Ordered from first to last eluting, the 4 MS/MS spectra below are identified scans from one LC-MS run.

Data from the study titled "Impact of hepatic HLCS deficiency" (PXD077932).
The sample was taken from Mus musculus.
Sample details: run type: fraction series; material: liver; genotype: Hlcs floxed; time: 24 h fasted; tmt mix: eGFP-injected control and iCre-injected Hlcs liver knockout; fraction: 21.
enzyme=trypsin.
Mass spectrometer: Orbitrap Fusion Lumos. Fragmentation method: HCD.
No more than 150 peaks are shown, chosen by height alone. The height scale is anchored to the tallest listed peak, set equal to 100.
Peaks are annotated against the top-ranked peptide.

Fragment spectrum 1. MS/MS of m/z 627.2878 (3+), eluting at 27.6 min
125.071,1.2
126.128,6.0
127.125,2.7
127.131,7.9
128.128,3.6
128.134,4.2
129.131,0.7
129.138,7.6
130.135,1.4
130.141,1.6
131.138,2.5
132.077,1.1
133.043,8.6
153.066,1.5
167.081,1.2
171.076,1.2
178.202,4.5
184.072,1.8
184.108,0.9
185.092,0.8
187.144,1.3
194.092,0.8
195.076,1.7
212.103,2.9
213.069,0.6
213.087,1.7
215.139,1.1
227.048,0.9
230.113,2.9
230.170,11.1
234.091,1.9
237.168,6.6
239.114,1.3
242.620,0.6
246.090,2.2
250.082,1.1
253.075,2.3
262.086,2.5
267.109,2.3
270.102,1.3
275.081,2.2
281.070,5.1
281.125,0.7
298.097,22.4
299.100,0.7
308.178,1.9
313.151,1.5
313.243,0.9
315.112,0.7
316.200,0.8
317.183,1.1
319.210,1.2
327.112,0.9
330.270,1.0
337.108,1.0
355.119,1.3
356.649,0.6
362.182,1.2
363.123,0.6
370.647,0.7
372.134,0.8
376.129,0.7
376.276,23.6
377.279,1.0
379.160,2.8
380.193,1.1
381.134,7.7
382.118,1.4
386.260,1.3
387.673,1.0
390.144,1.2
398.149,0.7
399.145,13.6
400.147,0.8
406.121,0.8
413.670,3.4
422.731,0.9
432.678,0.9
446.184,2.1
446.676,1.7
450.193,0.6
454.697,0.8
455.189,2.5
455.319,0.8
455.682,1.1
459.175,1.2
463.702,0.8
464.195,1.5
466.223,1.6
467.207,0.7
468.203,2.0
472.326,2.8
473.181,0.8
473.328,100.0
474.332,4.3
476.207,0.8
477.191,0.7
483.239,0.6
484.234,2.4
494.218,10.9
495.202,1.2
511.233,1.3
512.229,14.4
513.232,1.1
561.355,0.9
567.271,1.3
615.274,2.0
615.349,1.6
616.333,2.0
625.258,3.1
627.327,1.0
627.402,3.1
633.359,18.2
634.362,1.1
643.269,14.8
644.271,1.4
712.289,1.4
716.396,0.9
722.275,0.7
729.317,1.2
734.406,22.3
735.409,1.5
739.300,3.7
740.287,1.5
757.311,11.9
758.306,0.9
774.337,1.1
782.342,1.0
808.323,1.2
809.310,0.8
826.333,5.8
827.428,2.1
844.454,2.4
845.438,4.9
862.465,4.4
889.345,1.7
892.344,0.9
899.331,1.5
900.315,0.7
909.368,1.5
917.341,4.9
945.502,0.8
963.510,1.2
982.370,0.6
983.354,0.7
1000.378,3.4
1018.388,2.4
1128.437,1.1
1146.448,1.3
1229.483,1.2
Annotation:
- y1, 376.276
- y2, 473.328
- y2^2+, 237.168
- y3, 633.359
- y3^2+, 317.183
- y4, 734.406
- y5, 862.465
- y6, 963.510
- b2, 298.097
- b3, 399.145
- b4, 512.229
- b5, 643.269
- b6, 757.311
- b6^2+, 379.160
- b7, 917.341
- b7^2+, 459.175
- b8, 1018.388
- b9, 1146.448
- y2-H2O, 455.319
- y3-H2O, 615.349
- y3-NH3, 616.333
- y4-H2O, 716.396
- y5-H2O, 844.454
- y5-NH3, 845.438
- y5-H2O^2+, 422.731
- y6-H2O, 945.502
- b3-H2O, 381.134
- b4-H2O, 494.218
- b5-H2O, 625.258
- b6-H2O, 739.300
- b6-NH3, 740.287
- b6-NH3^2+, 370.647
- b7-H2O, 899.331
- b7-NH3, 900.315
- b8-H2O, 1000.378
- b9-H2O, 1128.437
- b10-H2O, 1229.483
- a1, 133.043
- a2, 270.102
- a4, 484.234
- a5, 615.274
- a6, 729.317
- a7, 889.345
- internal TI-CO, 187.144
- internal TQ-H2O, 212.103
- internal TI, 215.139
- internal TQ, 230.113
- internal C[Carbamidomethyl]T-CO, 234.091
- internal HT, 239.114
- internal MN, 246.090
- internal C[Carbamidomethyl]T, 262.086
- internal NC[Carbamidomethyl], 275.081
- internal C[Carbamidomethyl]TQ-H2O, 372.134
- internal NC[Carbamidomethyl]T, 376.129
- internal C[Carbamidomethyl]TQ, 390.144
- internal MNC[Carbamidomethyl], 406.121
- internal HTIM, 483.239
- tag ion, 230.170
- tag reporter, 126.128
- tag reporter, 127.125
- tag reporter, 127.131
- tag reporter, 128.128
- tag reporter, 128.134
- tag reporter, 129.131
- tag reporter, 129.138
- tag reporter, 130.135
- tag reporter, 130.141
- tag reporter, 131.138
- b2 13C, 299.100
- y1 13C, 377.279
- b3 13C, 400.147
- y2 13C, 474.332
- b4 13C, 513.232
- y3 13C, 634.362
- b5 13C, 644.271
- y4 13C, 735.409
Best hit: C[Carbamidomethyl]HTIMNC[Carbamidomethyl]TQTC[Carbamidomethyl]PK[TMT6plex] (confidence 0.99)
PTMs: carbamidomethylation on C1, carbamidomethylation on C7, carbamidomethylation on C11 and a TMT 6/10/11-plex tag on K13 | Precursor mass error: +0.2 ppm | Bond coverage: 11 of 12 | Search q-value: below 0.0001 | Residues whose order the peaks leave open: C1-H2

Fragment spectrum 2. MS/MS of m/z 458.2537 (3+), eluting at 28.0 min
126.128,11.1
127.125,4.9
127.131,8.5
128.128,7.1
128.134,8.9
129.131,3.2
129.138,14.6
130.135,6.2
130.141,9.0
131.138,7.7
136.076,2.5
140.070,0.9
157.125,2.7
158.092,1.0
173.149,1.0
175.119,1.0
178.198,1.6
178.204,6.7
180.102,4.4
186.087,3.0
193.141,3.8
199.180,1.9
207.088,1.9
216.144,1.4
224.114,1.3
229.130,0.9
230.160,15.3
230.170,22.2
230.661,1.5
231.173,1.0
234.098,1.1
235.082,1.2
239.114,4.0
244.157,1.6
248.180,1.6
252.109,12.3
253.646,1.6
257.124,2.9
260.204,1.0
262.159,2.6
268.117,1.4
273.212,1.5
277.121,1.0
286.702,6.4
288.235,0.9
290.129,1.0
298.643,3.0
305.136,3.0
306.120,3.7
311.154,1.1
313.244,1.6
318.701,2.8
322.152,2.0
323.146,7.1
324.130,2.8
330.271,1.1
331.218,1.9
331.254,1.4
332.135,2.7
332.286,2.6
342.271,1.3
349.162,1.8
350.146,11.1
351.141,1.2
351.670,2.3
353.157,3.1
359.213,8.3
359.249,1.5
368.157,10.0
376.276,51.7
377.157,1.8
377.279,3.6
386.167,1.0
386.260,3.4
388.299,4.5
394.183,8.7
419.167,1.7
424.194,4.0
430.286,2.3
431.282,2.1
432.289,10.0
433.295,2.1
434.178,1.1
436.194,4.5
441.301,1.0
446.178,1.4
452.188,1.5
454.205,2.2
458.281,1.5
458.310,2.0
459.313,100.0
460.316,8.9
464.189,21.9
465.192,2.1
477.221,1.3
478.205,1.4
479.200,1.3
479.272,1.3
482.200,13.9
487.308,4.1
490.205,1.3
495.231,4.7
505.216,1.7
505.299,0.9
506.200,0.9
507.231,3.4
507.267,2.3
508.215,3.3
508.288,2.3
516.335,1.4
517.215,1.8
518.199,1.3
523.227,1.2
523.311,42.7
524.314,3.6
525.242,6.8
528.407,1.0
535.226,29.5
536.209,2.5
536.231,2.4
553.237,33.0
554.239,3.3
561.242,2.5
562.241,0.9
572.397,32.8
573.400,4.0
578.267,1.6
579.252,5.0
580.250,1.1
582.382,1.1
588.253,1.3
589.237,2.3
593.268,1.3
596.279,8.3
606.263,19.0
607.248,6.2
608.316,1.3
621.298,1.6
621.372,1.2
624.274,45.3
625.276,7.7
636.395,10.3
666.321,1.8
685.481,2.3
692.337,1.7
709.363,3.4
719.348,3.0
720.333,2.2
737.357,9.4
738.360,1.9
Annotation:
- y1, 376.276
- y2, 523.311
- y2^2+, 262.159
- y3, 636.395
- y3^2+, 318.701
- b3, 368.157
- b4, 482.200
- b5, 553.237
- b5^2+, 277.121
- b6, 624.274
- b7, 737.357
- y1-NH3, 359.249
- y2-CH4SO, 459.313
- y2-H2O, 505.299
- y2-CH4SO^2+, 230.160
- y2-NH3^2+, 253.646
- y3-CH4SO, 572.397
- y3-CH4SO^2+, 286.702
- y4-CH4SO, 685.481
- b3-H2O, 350.146
- b4-H2O, 464.189
- b5-H2O, 535.226
- b5-NH3, 536.209
- b5-H2O^2+, 268.117
- b6-H2O, 606.263
- b6-NH3, 607.248
- b7-H2O, 719.348
- b7-NH3, 720.333
- a4, 454.205
- a5, 525.242
- a6, 596.279
- a7, 709.363
- internal NA-CO, 158.092
- internal NA, 186.087
- internal HN-CO, 224.114
- internal TH, 239.114
- internal HN, 252.109
- internal NAA, 257.124
- internal HNA, 323.146
- internal THN, 353.157
- internal HNAA, 394.183
- internal THNA, 424.194
- tag ion, 230.170
- tag reporter, 126.128
- tag reporter, 127.125
- tag reporter, 127.131
- tag reporter, 128.128
- tag reporter, 128.134
- tag reporter, 129.131
- tag reporter, 129.138
- tag reporter, 130.135
- tag reporter, 130.141
- tag reporter, 131.138
- y2-CH4SO^2+ 13C, 230.661
- tag ion 13C, 231.173
- y1 13C, 377.279
- y2-CH4SO 13C, 460.316
- b4-H2O 13C, 465.192
- y2 13C, 524.314
- b5-H2O 13C, 536.231
- b5 13C, 554.239
- y3-CH4SO 13C, 573.400
- b6 13C, 625.276
- b7 13C, 738.360
Best hit: ETHNAAIIM[Oxidation]K[TMT6plex] (confidence 0.99)
PTMs: oxidation on M9 and a TMT 6/10/11-plex tag on K10 | Precursor mass error: +0.7 ppm | Bond coverage: 7 of 9 | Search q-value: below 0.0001 | Residues whose order the peaks leave open: E1-H3

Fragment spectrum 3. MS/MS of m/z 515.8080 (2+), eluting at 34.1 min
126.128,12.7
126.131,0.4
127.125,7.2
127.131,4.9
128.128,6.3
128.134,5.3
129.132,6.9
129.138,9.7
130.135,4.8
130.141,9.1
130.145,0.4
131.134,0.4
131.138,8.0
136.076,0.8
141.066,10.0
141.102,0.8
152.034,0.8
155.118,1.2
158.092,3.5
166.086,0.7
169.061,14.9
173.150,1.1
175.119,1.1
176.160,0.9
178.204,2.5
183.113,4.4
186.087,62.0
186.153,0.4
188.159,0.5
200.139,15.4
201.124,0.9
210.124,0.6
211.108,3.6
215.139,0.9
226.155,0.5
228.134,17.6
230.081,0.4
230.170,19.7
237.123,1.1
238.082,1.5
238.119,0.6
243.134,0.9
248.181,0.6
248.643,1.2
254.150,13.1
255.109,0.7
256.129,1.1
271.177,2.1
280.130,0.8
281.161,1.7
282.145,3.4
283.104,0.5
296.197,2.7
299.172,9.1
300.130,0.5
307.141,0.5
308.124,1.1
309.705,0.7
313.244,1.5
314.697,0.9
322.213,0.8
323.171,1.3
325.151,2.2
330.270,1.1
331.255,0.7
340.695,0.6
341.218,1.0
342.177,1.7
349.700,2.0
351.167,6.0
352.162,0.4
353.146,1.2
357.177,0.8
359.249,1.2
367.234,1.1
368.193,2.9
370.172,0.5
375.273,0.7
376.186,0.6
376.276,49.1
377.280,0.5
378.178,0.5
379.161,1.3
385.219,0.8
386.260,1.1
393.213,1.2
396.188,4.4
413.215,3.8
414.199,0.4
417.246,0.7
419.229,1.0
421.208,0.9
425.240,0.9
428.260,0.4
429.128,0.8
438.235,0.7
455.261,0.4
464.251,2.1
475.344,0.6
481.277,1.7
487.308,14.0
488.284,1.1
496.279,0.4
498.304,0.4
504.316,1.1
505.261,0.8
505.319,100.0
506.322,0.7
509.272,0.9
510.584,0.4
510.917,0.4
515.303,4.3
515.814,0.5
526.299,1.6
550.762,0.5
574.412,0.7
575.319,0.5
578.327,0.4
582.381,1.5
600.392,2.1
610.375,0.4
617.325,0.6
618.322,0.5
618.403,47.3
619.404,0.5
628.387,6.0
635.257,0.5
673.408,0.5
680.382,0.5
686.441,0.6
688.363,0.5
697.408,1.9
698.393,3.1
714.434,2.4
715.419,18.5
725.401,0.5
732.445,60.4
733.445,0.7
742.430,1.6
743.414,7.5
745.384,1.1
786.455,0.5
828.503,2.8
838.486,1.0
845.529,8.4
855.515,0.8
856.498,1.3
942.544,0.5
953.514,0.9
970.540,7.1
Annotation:
- y1, 376.276
- y2, 505.319
- y3, 618.403
- y4, 732.445
- y5, 845.529
- b2, 186.087
- b3, 299.172
- b4, 413.215
- b5, 526.299
- y1-NH3, 359.249
- y2-H2O, 487.308
- y3-H2O, 600.392
- y4-H2O, 714.434
- y4-NH3, 715.419
- y5-NH3, 828.503
- y6-NH3, 942.544
- b2-NH3, 169.061
- b3-H2O, 281.161
- b3-NH3, 282.145
- b4-NH3, 396.188
- b5-NH3, 509.272
- a2, 158.092
- a3, 271.177
- a4, 385.219
- a5, 498.304
- internal NI-CO, 200.139
- internal IE-CO, 215.139
- internal NI, 228.134
- internal IE, 243.134
- internal INI, 341.218
- internal NIN, 342.177
- internal NIE, 357.177
- internal NINI, 455.261
- tag ion, 230.170
- tag reporter, 126.128
- tag reporter, 126.131
- tag reporter, 127.125
- tag reporter, 127.131
- tag reporter, 128.128
- tag reporter, 128.134
- tag reporter, 129.132
- tag reporter, 129.138
- tag reporter, 130.135
- tag reporter, 130.141
- tag reporter, 130.145
- tag reporter, 131.134
- tag reporter, 131.138
- y1 13C, 377.280
- y2 13C, 506.322
- y3 13C, 619.404
- y4 13C, 733.445
Best hit: ANINIEK[TMT6plex] (confidence 0.98)
PTMs: a TMT 6/10/11-plex tag on K7 | Precursor mass error: -0.7 ppm | Bond coverage: 5 of 6 | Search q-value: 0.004 | Residues whose order the peaks leave open: A1-N2

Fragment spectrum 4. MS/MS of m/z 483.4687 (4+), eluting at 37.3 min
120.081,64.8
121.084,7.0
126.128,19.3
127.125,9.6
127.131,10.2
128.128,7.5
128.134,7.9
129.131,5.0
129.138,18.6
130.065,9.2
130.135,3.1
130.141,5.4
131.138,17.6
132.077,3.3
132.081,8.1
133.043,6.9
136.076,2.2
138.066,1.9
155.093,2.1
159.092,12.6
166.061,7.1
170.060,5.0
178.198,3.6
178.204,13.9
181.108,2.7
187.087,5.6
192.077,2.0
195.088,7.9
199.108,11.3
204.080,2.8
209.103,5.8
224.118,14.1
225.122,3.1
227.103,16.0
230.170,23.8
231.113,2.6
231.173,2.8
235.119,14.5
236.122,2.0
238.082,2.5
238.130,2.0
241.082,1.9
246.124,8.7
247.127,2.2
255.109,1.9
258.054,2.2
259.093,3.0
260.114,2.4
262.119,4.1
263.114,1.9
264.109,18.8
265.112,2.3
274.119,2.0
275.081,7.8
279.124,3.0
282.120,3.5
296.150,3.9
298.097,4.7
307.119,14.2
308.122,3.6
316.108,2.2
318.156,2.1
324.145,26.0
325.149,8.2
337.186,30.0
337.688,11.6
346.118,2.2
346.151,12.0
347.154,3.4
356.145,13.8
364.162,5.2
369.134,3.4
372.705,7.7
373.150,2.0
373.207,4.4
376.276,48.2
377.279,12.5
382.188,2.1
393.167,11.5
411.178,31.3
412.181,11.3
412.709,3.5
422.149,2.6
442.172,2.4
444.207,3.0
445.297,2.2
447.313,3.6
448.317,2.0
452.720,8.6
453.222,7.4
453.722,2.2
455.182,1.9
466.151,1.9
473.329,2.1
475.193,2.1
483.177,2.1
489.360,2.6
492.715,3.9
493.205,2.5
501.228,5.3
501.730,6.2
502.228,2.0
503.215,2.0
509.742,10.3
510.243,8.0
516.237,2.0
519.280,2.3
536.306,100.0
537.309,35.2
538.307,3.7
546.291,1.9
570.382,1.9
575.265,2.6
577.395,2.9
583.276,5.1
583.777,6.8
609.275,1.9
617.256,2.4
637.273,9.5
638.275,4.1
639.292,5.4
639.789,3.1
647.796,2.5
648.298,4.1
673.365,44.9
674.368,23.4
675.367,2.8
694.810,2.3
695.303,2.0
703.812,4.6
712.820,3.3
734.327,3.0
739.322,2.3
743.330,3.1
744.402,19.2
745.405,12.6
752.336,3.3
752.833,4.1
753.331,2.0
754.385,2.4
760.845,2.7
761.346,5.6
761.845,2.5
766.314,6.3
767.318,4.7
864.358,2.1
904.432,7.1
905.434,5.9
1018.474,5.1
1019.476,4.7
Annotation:
- y1, 376.276
- y2, 536.306
- y3, 673.365
- y3^2+, 337.186
- y4, 744.402
- y4^2+, 372.705
- y5, 904.432
- y5^2+, 452.720
- y6, 1018.474
- y6^2+, 509.742
- y7^2+, 583.276
- y8^2+, 647.796
- y10^2+, 760.845
- b2, 274.119
- b3, 411.178
- b5, 637.273
- b6, 766.314
- y2-NH3, 519.280
- y5-NH3^2+, 444.207
- y6-NH3^2+, 501.228
- y10-NH3^2+, 752.336
- b3-H2O, 393.167
- a2, 246.124
- a5, 609.275
- internal AH-CO, 181.108
- internal PE-CO, 199.108
- internal AH, 209.103
- internal PE, 227.103
- internal HP, 235.119
- internal EE-H2O, 241.082
- internal EE, 259.093
- internal FN, 262.119
- internal NC[Carbamidomethyl], 275.081
- internal WH-CO, 296.150
- internal HC[Carbamidomethyl], 298.097
- internal WH, 324.145
- internal NC[Carbamidomethyl]A, 346.118
- internal HPE-H2O, 346.151
- internal PEE, 356.145
- internal HPE, 364.162
- internal C[Carbamidomethyl]AH, 369.134
- internal FNC[Carbamidomethyl], 422.149
- internal NC[Carbamidomethyl]AH, 483.177
- internal HPEE, 493.205
- internal PEEF, 503.215
- internal PEEFN, 617.256
- imm. F, 120.081
- imm. C(cam), 133.043
- imm. W, 159.092
- tag ion, 230.170
- tag reporter, 126.128
- tag reporter, 127.125
- tag reporter, 127.131
- tag reporter, 128.128
- tag reporter, 128.134
- tag reporter, 129.131
- tag reporter, 129.138
- tag reporter, 130.135
- tag reporter, 130.141
- tag reporter, 131.138
- imm. F 13C, 121.084
- tag ion 13C, 231.173
- internal HP 13C, 236.122
- a2 13C, 247.127
- internal WH 13C, 325.149
- y3^2+ 13C, 337.688
- internal HPE-H2O 13C, 347.154
- y4^2+ 13C, 373.207
- y1 13C, 377.279
- b3 13C, 412.181
- y5^2+ 13C, 453.222
- y5^2+ 13C2, 453.722
- y6-NH3^2+ 13C, 501.730
- y6-NH3^2+ 13C2, 502.228
- y6^2+ 13C, 510.243
- y2 13C, 537.309
- y7^2+ 13C, 583.777
- b5 13C, 638.275
- y3 13C, 674.368
- y3 13C2, 675.367
- y4 13C, 745.405
- y10-NH3^2+ 13C, 752.833
- y10-NH3^2+ 13C2, 753.331
- b6 13C, 767.318
- y5 13C, 905.434
- y6 13C, 1019.476
Best hit: SWHPEEFNC[Carbamidomethyl]AHC[Carbamidomethyl]K[TMT6plex] (confidence 0.99)
PTMs: carbamidomethylation on C9, carbamidomethylation on C12 and a TMT 6/10/11-plex tag on K13 | Precursor mass error: +0.2 ppm | Bond coverage: 10 of 12 | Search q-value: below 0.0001 | Residues whose order the peaks leave open: S1-W2, P4-E5